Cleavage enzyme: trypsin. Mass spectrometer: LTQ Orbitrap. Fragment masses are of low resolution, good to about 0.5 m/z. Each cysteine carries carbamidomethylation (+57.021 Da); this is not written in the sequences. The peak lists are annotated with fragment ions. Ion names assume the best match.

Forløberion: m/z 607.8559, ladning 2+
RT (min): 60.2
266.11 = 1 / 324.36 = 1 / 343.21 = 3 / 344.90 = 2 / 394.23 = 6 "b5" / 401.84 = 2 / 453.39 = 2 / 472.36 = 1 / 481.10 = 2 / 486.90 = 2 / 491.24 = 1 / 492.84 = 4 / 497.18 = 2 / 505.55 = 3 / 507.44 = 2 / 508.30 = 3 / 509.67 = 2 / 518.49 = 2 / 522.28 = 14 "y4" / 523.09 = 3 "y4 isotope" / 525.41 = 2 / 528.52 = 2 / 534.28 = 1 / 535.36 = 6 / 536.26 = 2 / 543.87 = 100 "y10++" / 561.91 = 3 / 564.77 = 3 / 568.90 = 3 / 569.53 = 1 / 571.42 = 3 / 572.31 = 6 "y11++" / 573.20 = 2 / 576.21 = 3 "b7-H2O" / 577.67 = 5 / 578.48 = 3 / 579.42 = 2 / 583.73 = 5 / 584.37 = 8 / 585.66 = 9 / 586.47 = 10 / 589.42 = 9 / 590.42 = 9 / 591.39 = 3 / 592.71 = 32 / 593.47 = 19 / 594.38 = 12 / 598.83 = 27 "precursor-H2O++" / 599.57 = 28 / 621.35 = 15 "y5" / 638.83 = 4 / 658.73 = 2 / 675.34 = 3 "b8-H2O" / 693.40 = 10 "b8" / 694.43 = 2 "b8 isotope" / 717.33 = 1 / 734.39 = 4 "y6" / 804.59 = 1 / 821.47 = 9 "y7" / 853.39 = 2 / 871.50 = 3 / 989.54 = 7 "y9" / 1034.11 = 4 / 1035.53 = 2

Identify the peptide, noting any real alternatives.
AGPPASIVPLMR(+6), 99%

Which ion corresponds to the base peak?
The signal at m/z 543.87 corresponds to y10++, namely the last 10 residues (PPASIVPLMR), charge 2+.

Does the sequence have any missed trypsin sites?
No.

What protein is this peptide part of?
Serine/threonine-protein kinase PAK 4 (Pak4, Q8BTW9), residues 577 to 588.

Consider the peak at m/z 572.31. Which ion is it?
The annotation at m/z 572.31 is y11++, which stands for the last 11 residues (GPPASIVPLMR), charge 2+.